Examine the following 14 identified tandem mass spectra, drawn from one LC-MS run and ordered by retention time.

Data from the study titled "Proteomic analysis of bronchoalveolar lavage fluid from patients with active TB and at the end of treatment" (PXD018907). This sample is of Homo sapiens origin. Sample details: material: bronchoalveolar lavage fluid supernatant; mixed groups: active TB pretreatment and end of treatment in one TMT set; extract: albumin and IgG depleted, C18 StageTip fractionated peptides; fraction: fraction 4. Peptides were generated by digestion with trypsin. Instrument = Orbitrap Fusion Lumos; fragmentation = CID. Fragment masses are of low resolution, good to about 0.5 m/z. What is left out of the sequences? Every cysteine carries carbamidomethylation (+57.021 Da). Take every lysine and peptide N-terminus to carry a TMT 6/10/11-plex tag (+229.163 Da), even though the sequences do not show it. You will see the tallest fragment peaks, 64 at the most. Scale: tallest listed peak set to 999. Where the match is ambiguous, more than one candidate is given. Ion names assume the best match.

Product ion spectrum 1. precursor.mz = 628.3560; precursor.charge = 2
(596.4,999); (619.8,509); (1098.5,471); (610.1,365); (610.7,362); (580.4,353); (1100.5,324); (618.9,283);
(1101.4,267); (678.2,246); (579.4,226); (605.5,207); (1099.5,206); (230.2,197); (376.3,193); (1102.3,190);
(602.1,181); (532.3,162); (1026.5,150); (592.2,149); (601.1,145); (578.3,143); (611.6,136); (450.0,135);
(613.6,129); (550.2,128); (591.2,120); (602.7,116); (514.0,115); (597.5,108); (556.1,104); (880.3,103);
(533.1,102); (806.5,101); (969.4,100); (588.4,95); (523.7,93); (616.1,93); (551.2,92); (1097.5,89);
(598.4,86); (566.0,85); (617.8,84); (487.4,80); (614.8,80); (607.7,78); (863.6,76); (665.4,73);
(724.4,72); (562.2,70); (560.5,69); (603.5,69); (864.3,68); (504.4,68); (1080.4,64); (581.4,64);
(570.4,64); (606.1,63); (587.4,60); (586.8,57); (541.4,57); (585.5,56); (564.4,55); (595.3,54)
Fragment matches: 376.3 (y1); 450.0 (b2); 504.4 (y2); 550.2 (a3); 578.3 (b3); 591.2 (y3); 665.4 (b4); 678.2 (y4); 724.4 (a5); 806.5 (y5); 880.3 (b6); 969.4 (y6)
Matches:
1. GYQSSQK	firm
Monoisotopic mass: 1254.6974 Da | Intensity explained: 15% | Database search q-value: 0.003

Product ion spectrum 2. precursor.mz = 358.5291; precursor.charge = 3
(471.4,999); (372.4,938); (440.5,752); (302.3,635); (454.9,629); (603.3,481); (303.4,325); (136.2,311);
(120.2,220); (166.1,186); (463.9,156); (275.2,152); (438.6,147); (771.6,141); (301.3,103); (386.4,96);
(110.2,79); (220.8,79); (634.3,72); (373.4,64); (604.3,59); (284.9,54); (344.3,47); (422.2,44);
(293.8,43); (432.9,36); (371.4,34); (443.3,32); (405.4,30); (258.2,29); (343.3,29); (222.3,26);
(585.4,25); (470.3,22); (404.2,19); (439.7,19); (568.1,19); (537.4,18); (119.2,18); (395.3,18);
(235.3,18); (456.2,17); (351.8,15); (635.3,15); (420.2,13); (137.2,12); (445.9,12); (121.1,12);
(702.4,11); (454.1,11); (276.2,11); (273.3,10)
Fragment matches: 110.2 (immonium H); 120.2 (immonium F); 136.2 (immonium Y); 166.1 (y1); 220.8 (y3 2+); 301.3 (b1); 302.3 (y4 2+); 344.3 (a2); 372.4 (b2); 373.4 (b2 M+1); 386.4 (b5 2+); 422.2 (y3-H2O); 440.5 (y3); 443.3 (a3); 454.9 (b6 2+); 471.4 (b3); 603.3 (y4); 604.3 (y4 M+1); 634.3 (b4); 635.3 (b4 M+1); 771.6 (b5)
Matches:
1. AAVYHHF	firm
Monoisotopic mass: 1072.5657 Da | Intensity explained: 81% | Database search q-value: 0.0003

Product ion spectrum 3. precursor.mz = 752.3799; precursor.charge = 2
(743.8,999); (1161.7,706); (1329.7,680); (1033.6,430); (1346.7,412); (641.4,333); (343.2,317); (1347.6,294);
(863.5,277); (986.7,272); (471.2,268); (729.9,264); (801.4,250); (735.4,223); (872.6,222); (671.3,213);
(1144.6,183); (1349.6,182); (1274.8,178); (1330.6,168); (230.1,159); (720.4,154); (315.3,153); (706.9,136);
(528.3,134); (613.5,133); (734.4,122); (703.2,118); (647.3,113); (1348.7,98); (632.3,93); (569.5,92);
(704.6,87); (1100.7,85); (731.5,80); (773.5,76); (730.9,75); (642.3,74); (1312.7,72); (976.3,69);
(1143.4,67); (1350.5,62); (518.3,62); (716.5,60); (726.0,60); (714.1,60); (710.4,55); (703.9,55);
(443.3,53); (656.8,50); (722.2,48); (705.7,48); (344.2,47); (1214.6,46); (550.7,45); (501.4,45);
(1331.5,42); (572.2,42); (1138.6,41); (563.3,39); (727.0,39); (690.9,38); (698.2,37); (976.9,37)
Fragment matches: 315.3 (a1); 343.2 (b1); 443.3 (a2); 471.2 (b2); 501.4 (y4-NH3); 518.3 (y4); 528.3 (b3); 613.5 (a4); 632.3 (y5); 641.4 (b4); 642.3 (b4 M+1); 703.2 (y6); 743.8 (parent-H2O 2+); 773.5 (a5); 801.4 (b5); 863.5 (y7); 872.6 (b6); 976.3 (y8); 986.7 (b7); 1033.6 (y9); 1100.7 (b8); 1143.4 (y10-H2O); 1144.6 (y10-NH3); 1161.7 (y10); 1214.6 (b9); 1312.7 (b10-NH3); 1329.7 (b10); 1330.6 (b10 M+1)
Matches:
1. IQGLCANNNDR	firm
Monoisotopic mass: 1502.7463 Da | Intensity explained: 63% | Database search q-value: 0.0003

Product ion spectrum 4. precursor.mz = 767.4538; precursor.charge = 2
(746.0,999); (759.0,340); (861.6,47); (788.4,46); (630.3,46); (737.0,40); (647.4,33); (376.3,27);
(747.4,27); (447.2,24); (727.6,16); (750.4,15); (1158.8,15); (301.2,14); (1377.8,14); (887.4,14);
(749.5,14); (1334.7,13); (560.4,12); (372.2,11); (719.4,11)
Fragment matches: 301.2 (b1); 376.3 (y1); 447.2 (y2); 560.4 (y3); 630.3 (y4-NH3); 647.4 (y4); 788.4 (b6); 861.6 (y6); 887.4 (b7); 1158.8 (b10)
Matches:
1. AAGSR[Deamidated]DVSLAK	good
Monoisotopic mass: 1532.8928 Da | Intensity explained: 16% | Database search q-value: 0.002

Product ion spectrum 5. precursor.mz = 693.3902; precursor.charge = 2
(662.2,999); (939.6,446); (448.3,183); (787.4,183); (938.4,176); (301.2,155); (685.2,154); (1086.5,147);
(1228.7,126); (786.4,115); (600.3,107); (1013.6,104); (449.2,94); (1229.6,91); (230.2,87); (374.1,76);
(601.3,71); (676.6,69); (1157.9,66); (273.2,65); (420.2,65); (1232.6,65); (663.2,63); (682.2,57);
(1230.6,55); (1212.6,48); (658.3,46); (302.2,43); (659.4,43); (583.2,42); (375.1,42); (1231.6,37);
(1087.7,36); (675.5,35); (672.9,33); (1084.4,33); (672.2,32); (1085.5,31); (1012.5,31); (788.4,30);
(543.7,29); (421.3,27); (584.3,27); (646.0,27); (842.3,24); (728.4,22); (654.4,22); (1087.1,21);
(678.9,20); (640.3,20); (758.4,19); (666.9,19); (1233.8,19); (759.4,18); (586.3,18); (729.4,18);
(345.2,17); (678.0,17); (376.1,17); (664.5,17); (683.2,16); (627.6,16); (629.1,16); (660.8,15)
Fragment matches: 273.2 (a1); 301.2 (b1); 374.1 (y3); 420.2 (a2); 448.3 (b2); 583.2 (y5-NH3); 600.3 (y5); 658.3 (b4); 685.2 (parent-NH3 2+); 728.4 (y6); 786.4 (b5); 938.4 (y8); 1012.5 (b7)
Matches:
1. AFPLQPEAQR	firm
Monoisotopic mass: 1384.7666 Da | Intensity explained: 25% | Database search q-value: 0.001

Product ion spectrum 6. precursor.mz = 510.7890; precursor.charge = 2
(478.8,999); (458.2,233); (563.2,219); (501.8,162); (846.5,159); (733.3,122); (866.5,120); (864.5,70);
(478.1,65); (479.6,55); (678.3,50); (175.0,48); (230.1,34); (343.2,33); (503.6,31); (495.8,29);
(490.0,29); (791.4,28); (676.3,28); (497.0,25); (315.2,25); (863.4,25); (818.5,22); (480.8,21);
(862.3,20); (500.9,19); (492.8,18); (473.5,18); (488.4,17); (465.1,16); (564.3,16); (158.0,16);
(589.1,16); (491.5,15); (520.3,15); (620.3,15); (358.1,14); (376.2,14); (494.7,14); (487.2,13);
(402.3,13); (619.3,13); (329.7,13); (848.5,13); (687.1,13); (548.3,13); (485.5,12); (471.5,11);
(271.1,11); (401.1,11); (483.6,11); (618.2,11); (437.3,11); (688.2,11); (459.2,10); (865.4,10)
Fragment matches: 175.0 (y1); 315.2 (a1); 343.2 (b1); 458.2 (b2); 459.2 (b2 M+1); 501.8 (parent-H2O 2+); 563.2 (y5); 564.3 (y5 M+1); 676.3 (b4); 678.3 (y6); 733.3 (b5); 846.5 (b6)
Matches:
1. IDMSGLR	firm
Monoisotopic mass: 1019.5637 Da | Intensity explained: 36% | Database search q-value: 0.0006

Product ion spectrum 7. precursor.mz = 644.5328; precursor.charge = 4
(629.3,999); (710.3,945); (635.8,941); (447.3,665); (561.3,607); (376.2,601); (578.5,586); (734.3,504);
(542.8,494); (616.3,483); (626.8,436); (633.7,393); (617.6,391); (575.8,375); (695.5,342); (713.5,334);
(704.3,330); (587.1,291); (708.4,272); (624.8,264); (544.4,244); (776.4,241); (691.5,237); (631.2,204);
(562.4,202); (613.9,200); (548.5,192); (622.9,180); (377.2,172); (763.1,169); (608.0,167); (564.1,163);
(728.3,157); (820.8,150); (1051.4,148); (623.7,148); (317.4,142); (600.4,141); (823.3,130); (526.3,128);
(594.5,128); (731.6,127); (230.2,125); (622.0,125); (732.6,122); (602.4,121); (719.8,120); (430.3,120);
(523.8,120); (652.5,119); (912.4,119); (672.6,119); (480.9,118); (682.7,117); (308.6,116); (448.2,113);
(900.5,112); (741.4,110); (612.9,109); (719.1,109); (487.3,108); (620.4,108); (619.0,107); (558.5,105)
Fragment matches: 376.2 (y1); 377.2 (y1 M+1); 430.3 (b2); 447.3 (y2); 448.2 (y2 M+1); 487.3 (b3); 544.4 (y3-NH3); 561.3 (y3); 562.4 (y3 M+1); 616.3 (b4); 652.5 (b9 2+); 708.4 (y4); 713.5 (y10 2+); 763.1 (y11 2+); 776.4 (b5); 820.8 (y12 2+); 900.5 (y13 2+); 1051.4 (b7)
Matches:
1. SLGECCDVEDSTTCFNAK with an aluminium ion in place of three protons (+23.958 Da); the site is not settled	good

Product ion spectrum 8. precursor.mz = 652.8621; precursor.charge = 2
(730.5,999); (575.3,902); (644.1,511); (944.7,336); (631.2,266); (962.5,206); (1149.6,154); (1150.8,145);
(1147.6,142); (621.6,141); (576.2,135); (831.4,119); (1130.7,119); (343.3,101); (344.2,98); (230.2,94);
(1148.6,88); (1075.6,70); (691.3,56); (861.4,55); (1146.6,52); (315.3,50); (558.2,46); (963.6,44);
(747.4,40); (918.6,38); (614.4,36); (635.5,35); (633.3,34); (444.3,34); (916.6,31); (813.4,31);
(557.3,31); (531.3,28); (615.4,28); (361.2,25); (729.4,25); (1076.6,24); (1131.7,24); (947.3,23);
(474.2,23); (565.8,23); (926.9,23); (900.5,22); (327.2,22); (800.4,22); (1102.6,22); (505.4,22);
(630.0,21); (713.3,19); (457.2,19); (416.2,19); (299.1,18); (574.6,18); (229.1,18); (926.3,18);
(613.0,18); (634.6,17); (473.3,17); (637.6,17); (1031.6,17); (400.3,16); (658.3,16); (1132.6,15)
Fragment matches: 315.3 (a1); 343.3 (b1); 361.2 (y2); 444.3 (b2); 474.2 (y3); 557.3 (y4-H2O); 575.3 (y4); 576.2 (y4 M+1); 615.4 (b4); 644.1 (parent-H2O 2+); 729.4 (y6-H2O); 730.5 (b5); 747.4 (y6); 813.4 (b6-H2O); 831.4 (b6); 861.4 (y7); 916.6 (a7); 944.7 (b7); 962.5 (y8); 963.6 (y8 M+1); 1102.6 (a8); 1130.7 (b8); 1131.7 (b8 M+1)
Matches:
1. LTNGDTLWR	firm
Monoisotopic mass: 1303.7087 Da | Intensity explained: 66% | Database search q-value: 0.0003

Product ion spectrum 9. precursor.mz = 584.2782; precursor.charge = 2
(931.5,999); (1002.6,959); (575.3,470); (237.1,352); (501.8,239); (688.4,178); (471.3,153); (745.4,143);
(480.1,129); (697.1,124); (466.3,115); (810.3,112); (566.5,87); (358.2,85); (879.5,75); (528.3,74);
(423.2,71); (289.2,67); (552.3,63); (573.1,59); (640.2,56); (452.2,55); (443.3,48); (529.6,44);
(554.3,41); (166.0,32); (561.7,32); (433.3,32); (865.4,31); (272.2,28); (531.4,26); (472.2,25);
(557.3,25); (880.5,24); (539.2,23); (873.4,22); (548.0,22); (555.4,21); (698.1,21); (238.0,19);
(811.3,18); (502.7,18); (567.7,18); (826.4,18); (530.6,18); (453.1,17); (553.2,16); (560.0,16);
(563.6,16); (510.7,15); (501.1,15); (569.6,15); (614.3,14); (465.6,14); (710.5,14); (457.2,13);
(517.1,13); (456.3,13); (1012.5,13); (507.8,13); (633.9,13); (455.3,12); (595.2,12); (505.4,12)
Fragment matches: 166.0 (y1); 237.1 (y2); 358.2 (b1); 423.2 (y3); 443.3 (a2); 471.3 (b2); 472.2 (b2 M+1); 480.1 (y4); 528.3 (b3); 575.3 (parent-H2O 2+); 640.2 (y5); 688.4 (b4); 697.1 (y6); 698.1 (y6 M+1); 745.4 (b5); 810.3 (y7); 811.3 (y7 M+1); 931.5 (b6); 1002.6 (b7)
Matches:
1. QLGCGWAM[Oxidation]	firm
Monoisotopic mass: 1166.5415 Da | Intensity explained: 73% | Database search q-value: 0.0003

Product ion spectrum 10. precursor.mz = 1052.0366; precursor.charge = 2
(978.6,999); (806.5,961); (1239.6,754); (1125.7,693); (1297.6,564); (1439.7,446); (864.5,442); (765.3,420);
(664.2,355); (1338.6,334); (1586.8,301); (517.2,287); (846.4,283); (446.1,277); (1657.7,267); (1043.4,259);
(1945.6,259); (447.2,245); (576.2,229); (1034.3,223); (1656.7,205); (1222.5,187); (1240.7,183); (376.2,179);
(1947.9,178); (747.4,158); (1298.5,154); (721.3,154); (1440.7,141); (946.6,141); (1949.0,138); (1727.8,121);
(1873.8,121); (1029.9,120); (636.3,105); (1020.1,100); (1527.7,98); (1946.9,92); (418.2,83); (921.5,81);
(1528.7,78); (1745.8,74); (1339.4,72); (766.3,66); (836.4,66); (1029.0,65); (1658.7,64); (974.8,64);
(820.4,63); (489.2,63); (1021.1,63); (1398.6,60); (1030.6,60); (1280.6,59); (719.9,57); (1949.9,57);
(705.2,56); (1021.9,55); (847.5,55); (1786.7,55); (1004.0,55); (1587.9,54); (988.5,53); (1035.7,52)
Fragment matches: 376.2 (y1); 418.2 (a2); 446.1 (b2); 489.2 (a3); 517.2 (b3); 576.2 (y3); 636.3 (a4); 664.2 (b4); 705.2 (y4); 747.4 (b5-H2O); 765.3 (b5); 766.3 (b5 M+1); 806.5 (y5); 820.4 (y13-H2O 2+); 836.4 (a6); 846.4 (b6-H2O); 847.5 (b6-H2O M+1); 864.5 (b6); 921.5 (y6); 978.6 (y7); 1125.7 (y8 or b8); 1222.5 (y9-NH3); 1239.6 (y9); 1240.7 (y9 M+1); 1280.6 (b10-NH3); 1297.6 (b10); 1298.5 (b10 M+1); 1338.6 (y10); 1398.6 (b11); 1439.7 (y11); 1440.7 (y11 M+1); 1527.7 (b12); 1528.7 (b12 M+1); 1586.8 (y12); 1587.9 (y12 M+1); 1656.7 (b13); 1657.7 (y13); 1658.7 (y13 M+1); 1727.8 (b14); 1786.7 (y14)
Matches:
1. SEAFTVNFGDTEEAK	firm
Monoisotopic mass: 2102.0574 Da | Intensity explained: 78% | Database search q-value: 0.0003

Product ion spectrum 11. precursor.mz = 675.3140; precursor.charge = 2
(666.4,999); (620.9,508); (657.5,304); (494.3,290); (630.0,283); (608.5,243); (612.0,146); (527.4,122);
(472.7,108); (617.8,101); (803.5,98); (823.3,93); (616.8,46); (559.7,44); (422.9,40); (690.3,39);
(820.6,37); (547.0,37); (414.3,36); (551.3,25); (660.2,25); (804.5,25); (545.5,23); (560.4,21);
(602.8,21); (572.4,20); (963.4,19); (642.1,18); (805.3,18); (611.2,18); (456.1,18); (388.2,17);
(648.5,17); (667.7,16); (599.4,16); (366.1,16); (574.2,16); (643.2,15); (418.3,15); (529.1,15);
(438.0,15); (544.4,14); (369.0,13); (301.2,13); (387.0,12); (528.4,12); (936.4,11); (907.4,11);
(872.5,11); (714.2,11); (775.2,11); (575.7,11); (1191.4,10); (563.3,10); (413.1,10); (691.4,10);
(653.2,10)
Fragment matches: 414.3 (b2); 527.4 (b3); 528.4 (b3 M+1); 547.0 (y5); 660.2 (y6); 666.4 (parent-H2O 2+); 690.3 (b4); 691.4 (b4 M+1); 803.5 (b5); 804.5 (b5 M+1); 823.3 (y7)
Matches:
1. ALLYLCGGDD with an aluminium ion in place of three protons (+23.958 Da) (unlocalised)	good

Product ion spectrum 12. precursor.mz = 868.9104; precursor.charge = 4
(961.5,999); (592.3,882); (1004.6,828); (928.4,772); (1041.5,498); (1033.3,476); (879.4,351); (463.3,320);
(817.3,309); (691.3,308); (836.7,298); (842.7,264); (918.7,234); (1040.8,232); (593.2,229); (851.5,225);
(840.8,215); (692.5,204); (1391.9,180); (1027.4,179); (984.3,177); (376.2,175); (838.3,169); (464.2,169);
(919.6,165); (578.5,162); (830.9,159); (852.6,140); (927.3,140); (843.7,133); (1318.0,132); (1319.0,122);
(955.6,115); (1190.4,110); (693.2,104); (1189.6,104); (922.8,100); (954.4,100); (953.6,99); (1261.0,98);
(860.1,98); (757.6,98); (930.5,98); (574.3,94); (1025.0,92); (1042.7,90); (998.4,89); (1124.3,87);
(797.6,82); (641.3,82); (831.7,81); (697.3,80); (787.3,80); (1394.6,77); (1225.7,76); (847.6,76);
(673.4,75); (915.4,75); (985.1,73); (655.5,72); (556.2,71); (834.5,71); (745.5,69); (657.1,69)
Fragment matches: 376.2 (y1); 463.3 (y2); 574.3 (y3-H2O); 578.5 (b8 2+); 592.3 (y3); 593.2 (y3 M+1); 673.4 (y4-H2O); 691.3 (y4); 757.6 (b11 2+); 830.9 (b12 2+); 838.3 (y5); 879.4 (b13 2+); 927.3 (b6); 953.6 (y6); 984.3 (b15 2+); 1040.8 (b16 2+); 1189.6 (b19 2+); 1261.0 (b21 2+); 1318.0 (b22 2+); 1391.9 (b23 2+)
Matches:
1. SHCIAEVENDEM[Oxidation]PADLPSLAADFVESK plus an aluminium ion in place of three protons (+23.958 Da), site not determined	good

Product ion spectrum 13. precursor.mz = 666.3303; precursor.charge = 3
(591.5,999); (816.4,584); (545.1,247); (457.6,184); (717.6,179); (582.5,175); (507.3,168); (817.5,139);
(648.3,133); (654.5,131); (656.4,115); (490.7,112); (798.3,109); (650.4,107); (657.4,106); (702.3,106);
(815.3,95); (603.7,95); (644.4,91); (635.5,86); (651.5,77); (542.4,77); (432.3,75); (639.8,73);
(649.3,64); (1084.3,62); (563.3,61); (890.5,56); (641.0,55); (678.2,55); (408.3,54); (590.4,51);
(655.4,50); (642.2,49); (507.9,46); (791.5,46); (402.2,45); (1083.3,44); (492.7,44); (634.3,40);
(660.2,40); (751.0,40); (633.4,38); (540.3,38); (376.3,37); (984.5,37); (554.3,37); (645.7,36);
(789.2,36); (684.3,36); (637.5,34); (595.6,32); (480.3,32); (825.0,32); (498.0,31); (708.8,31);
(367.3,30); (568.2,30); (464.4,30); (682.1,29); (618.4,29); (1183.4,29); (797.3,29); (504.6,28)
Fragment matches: 402.2 (b2); 432.3 (y4); 457.6 (y8 2+); 507.3 (y9 2+); 563.3 (y5); 582.5 (y11-H2O 2+); 591.5 (y11 2+); 648.3 (b11 2+); 660.2 (b4); 684.3 (y6-H2O); 702.3 (y6); 797.3 (y7-H2O); 815.3 (y7); 816.4 (b6); 817.5 (b6 M+1); 984.5 (b8)
Matches:
1. GDEEGVPAVVIDMSGLR plus an aluminium ion in place of three protons (+23.958 Da), site not determined	good

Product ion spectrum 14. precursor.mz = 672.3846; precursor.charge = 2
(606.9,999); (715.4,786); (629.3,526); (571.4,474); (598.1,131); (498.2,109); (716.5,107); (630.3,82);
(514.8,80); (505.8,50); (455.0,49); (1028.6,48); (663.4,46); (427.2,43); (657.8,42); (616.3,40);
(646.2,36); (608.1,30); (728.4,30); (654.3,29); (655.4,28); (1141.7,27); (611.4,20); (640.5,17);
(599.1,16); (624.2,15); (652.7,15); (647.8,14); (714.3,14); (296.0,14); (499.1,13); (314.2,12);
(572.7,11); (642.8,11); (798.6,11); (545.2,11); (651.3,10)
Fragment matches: 427.2 (y4-H2O); 611.4 (y6-H2O); 616.3 (b4); 629.3 (y6); 630.3 (y6 M+1); 663.4 (parent-H2O 2+); 715.4 (b5); 716.5 (b5 M+1); 728.4 (y7); 1028.6 (b8); 1141.7 (b9)
Matches:
1. SDLAVPSELAL	firm
Monoisotopic mass: 1342.7547 Da | Intensity explained: 44% | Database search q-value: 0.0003